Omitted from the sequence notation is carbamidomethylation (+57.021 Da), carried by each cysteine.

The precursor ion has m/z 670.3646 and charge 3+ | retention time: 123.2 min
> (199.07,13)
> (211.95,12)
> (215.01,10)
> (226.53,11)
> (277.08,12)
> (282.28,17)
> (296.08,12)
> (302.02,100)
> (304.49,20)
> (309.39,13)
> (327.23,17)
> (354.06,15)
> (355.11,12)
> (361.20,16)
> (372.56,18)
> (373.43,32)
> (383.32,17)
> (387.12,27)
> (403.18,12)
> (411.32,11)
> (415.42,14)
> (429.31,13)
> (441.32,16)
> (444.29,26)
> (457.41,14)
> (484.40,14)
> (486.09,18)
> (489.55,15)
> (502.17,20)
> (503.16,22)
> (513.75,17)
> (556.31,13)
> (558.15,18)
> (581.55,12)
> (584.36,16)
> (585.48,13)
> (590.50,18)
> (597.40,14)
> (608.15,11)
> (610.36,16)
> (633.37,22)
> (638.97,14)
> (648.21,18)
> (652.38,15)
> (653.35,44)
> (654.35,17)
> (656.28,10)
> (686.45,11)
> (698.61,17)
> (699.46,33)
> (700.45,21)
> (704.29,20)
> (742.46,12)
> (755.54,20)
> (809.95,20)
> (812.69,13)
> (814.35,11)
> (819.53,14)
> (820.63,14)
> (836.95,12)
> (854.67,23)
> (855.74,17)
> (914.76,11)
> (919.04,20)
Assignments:
361.20 → y3 +GER
699.46 → y6 +PLQ
812.69 → y7 +L
854.67 → y15^2
373.43 → b4
502.17 → b5 +E
302.02 → b3 or y5^2
704.29 → y12^2 or b13^2
Proposed peptides:
#1 SDVAETLDPLRLPLQGER: 99%
PTMs: none
Elemental formula: C86H145N25O30
Calculated mass: 2008.0589 Da
Share of listed intensity explained: 22%
From protein: RecBCD enzyme subunit RecB (recB, P08394)
Protein positions: 2-19

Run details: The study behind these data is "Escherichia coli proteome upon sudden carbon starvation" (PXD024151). Sampled organism(s): Escherichia coli. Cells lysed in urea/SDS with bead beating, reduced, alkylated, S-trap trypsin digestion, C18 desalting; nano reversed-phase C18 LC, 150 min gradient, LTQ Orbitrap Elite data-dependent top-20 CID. Conditions of this sample: material: cells. Proteins were proteolysed with trypsin. Acquisition: CID on LTQ Orbitrap Elite. Low-resolution MS/MS; allow 0.5 m/z on fragment masses.